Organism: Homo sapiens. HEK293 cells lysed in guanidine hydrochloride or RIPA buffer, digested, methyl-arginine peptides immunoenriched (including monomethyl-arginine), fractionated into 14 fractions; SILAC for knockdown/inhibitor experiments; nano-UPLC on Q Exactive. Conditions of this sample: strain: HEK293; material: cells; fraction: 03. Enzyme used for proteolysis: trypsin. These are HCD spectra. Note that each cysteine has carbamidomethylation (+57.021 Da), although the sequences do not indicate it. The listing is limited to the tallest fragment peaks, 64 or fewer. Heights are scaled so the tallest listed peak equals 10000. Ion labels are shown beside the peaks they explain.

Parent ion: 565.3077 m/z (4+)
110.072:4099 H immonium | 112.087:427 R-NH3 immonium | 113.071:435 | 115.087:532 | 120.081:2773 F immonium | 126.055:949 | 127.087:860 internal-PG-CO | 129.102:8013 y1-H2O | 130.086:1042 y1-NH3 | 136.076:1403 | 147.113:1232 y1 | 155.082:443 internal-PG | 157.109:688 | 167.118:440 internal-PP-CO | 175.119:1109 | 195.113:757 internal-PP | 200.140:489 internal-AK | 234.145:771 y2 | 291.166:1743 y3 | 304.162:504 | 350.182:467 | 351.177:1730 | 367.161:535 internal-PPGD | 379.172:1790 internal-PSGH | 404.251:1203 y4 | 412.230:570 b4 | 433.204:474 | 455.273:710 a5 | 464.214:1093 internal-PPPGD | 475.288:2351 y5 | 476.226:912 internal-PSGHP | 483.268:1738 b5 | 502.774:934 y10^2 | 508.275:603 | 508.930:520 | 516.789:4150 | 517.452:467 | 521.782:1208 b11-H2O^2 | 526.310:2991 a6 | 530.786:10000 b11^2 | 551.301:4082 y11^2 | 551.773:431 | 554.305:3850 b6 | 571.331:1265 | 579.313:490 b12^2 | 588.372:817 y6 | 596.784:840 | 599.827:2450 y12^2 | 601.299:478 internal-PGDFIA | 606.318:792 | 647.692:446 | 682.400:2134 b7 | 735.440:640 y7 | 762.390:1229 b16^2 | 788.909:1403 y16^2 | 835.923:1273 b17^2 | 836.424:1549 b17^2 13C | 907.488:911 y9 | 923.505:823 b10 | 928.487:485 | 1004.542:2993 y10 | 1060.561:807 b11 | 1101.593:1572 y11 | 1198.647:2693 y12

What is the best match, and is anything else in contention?
RPSAAAKPSGHPPPGDFIALGSK
Reliability: very strong

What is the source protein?
Integrator complex subunit 1 (INTS1, Q8N201), residues 11 to 33.